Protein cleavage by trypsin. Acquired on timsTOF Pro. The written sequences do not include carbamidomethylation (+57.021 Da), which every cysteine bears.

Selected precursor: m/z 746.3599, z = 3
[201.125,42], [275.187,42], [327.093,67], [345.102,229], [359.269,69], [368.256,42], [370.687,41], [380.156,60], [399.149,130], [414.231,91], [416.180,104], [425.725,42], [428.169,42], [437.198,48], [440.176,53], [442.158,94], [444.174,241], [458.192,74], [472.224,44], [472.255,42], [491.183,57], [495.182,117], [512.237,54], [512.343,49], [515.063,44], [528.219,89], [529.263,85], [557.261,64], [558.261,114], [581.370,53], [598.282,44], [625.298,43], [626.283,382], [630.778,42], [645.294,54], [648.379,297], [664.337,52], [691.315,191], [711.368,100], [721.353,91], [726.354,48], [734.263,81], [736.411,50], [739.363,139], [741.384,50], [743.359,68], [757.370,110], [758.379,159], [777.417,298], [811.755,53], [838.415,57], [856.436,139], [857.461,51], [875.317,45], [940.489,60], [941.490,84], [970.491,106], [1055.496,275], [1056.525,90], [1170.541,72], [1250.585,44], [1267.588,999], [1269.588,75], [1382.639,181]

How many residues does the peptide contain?
Residue count: 21.

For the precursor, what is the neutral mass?
2236.058 Da; that is (m/z − 1.00728) times 3.

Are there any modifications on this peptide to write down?
Modifications to report: none.

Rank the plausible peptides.
DGGDVISLVNPDDYEGMTVLK (prob. 0.99)

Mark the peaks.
[(201.125, "int IS"), (327.093, "b4-H2O"), (345.102, "b4"), (359.269, "y3"), (416.180, "a5"), (442.158, "int NPDD"), (444.174, "b5"), (529.263, "a6"), (557.261, "b6"), (625.298, "y11-H2O^2"), (626.283, "b7-H2O"), (648.379, "y6"), (691.315, "y12^2"), (739.363, "b8-H2O"), (757.370, "b8"), (777.417, "y7"), (838.415, "b9-H2O"), (856.436, "b9"), (940.489, "y8"), (970.491, "b10"), (1055.496, "y9"), (1170.541, "y10"), (1250.585, "y11-NH3"), (1267.588, "y11")]

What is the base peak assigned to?
What appears at m/z 1267.588 is y11, namely the last 11 residues (PDDYEGMTVLK), charge 1+.

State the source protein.
TonB-linked outer membrane protein, SusC/RagA family (SAMN05444388_10228, A0A1M5IBV6), residues 206 to 226.

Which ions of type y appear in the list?
y3, y6, y7, y8, y9, y10, y11 and y12.

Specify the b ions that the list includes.
b4, b5, b6, b8, b9 and b10.